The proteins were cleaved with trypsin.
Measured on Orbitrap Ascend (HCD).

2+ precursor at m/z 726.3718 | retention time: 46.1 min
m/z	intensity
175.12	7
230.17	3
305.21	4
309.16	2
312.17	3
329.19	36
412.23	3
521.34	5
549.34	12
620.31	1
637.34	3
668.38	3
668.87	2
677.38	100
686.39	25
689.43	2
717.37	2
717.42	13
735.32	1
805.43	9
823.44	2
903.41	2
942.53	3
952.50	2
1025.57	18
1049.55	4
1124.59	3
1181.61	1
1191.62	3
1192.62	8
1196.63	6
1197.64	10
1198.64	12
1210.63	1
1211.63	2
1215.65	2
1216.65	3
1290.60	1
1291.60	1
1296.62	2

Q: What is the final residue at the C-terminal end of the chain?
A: Arginine, written R.

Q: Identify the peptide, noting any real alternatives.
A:
#1 [+304.2071]-PFPAPQT[+79.9663]PGR | very strong, 99%

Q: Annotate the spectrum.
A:
- y1, 175.12
- y3, 329.19
- y6, 735.32
- y8, 903.41
- b2, 549.34
- b4, 717.42
- b6, 942.53
- y3-NH3, 312.17
- y4-H3PO4, 412.23
- y6-H3PO4, 637.34
- y8-H3PO4, 805.43
- y9-H3PO4, 952.50
- b7-H3PO4, 1025.57
- a2, 521.34
- a4, 689.43
- p-H3PO4^2+, 677.38
- p-H2O^2+, 717.37
- whole tag, 305.21

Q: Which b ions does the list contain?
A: b2, b4 and b6.

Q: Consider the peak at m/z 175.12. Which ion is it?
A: The peak at m/z 175.12 belongs to y1, i.e. the last residue (R), charge 1+.

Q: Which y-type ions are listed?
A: y1, y3, y6 and y8.